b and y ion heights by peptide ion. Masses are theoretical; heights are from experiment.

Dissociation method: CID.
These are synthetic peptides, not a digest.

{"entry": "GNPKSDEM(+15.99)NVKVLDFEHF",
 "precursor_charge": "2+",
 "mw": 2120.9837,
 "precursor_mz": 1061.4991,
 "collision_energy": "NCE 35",
 "mass_to_charge": [303.145, 397.219, 432.188, 484.251, 567.303, 579.256, 599.278, 624.325, 694.283, 728.321, 762.364, 807.367, 845.909, 863.393, 875.356, 906.436, 927.441, 975.967, 978.960, 989.399, 1032.988, 1034.531, 1088.468, 1133.599, 1216.563, 1247.642, 1315.631, 1394.677, 1428.715, 1523.720, 1543.742, 1638.747, 1690.811, 1725.779, 1819.853, 1853.874],
 "y": [6, 1, 5, 3, 1, 36, 13, 1, 21, 9, 5, 31, 1, 8, 6, 28, 8, 81, 100, 8, 6, 43, 15, 6, 11, 15, 15, 15, 18, 17, 42, 6, 9, 11, 22, 1],
 "annotation": ["y2", "b4", "y3", "b5", "y9^2+", "y4", "b6", "y10^2+", "y5", "b7", "y12^2+", "y6", "b15^2+", "y14^2+", "b8", "y7", "y15^2+", "y16^2+", "b17^2+", "b9", "y17^2+", "y8", "b10", "y9", "b11", "y10", "b12", "y11", "b13", "y12", "b14", "y13", "b15", "y14", "b16", "y15"]}

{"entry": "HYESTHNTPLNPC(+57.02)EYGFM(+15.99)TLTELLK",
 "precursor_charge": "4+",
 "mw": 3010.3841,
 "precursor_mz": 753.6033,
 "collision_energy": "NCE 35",
 "mass_to_charge": [215.590, 252.442, 260.197, 290.456, 301.130, 302.189, 309.630, 324.139, 356.490, 373.281, 378.159, 394.184, 409.255, 430.172, 432.199, 435.180, 482.773, 485.704, 502.324, 517.204, 534.231, 556.307, 560.907, 584.818, 590.773, 603.371, 615.262, 634.269, 647.794, 666.349, 683.292, 696.321, 716.455, 730.871, 732.303, 765.986, 776.336, 803.681, 817.503, 832.403, 840.857, 859.412, 861.414, 880.377, 916.434, 922.389, 950.900, 955.767, 958.782, 964.538, 970.401, 972.976, 1021.502, 1024.434, 1067.454, 1072.026, 1097.952, 1111.607, 1148.475, 1168.628, 1180.538, 1197.577, 1205.017, 1255.541, 1291.617, 1294.581, 1320.062, 1331.692, 1460.734],
 "y": [1, 1, 3, 1, 1, 1, 1, 1, 1, 6, 3, 1, 2, 2, 2, 2, 14, 11, 14, 2, 3, 12, 11, 7, 16, 23, 9, 39, 100, 20, 21, 7, 22, 12, 19, 8, 15, 11, 24, 9, 84, 10, 5, 13, 5, 53, 95, 51, 1, 25, 6, 5, 4, 38, 3, 3, 1, 13, 3, 17, 1, 1, 4, 1, 1, 3, 11, 5, 2],
 "annotation": ["b3^2+", "b6^3+", "y2", "b7^3+", "b2", "y5^2+", "b5^2+", "b8^3+", "b9^3+", "y3", "b6^2+", "b10^3+", "y7^2+", "b3", "b11^3+", "b7^2+", "y8^2+", "b8^2+", "y4", "b4", "b9^2+", "y9^2+", "b14^3+", "y10^2+", "b10^2+", "y5", "b15^3+", "b16^3+", "b11^2+", "y11^2+", "b17^3+", "b12^2+", "y6", "y12^2+", "b18^3+", "b19^3+", "b13^2+", "b20^3+", "y7", "y21^3+", "b14^2+", "y14^2+", "y22^3+", "b22^3+", "y15^2+", "b15^2+", "b16^2+", "b24^3+", "y24^3+", "y8", "b8", "y16^2+", "y17^2+", "b17^2+", "b9", "y18^2+", "b18^2+", "y9", "b19^2+", "y10", "b10", "y20^2+", "b20^2+", "b21^2+", "y22^2+", "b11", "b22^2+", "y11", "y12"]}

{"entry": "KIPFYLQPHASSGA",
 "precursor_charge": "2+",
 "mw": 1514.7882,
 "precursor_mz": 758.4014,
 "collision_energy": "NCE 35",
 "mass_to_charge": [234.108, 242.186, 313.648, 321.140, 339.239, 392.178, 434.220, 486.307, 494.287, 515.751, 529.237, 562.816, 589.285, 598.335, 626.289, 637.812, 641.851, 649.371, 685.367, 694.354, 713.878, 762.455, 867.432, 890.513, 987.566, 1030.495, 1124.625, 1177.564, 1195.662, 1274.616, 1282.694, 1369.726, 1387.700],
 "y": [1, 4, 1, 1, 1, 2, 1, 1, 1, 1, 6, 3, 1, 10, 46, 100, 7, 15, 8, 27, 6, 1, 11, 24, 1, 12, 6, 3, 3, 65, 1, 1, 2],
 "annotation": ["y3", "b2", "y7^2+", "y4", "b3", "y5", "y9^2+", "b4", "b8^2+", "y10^2+", "y6", "b9^2+", "y11^2+", "b10^2+", "y7", "y12^2+", "b11^2+", "b5", "b12^2+", "y13^2+", "b13^2+", "b6", "y9", "b7", "b8", "y10", "b9", "y11", "b10", "y12", "b11", "b12", "y13"]}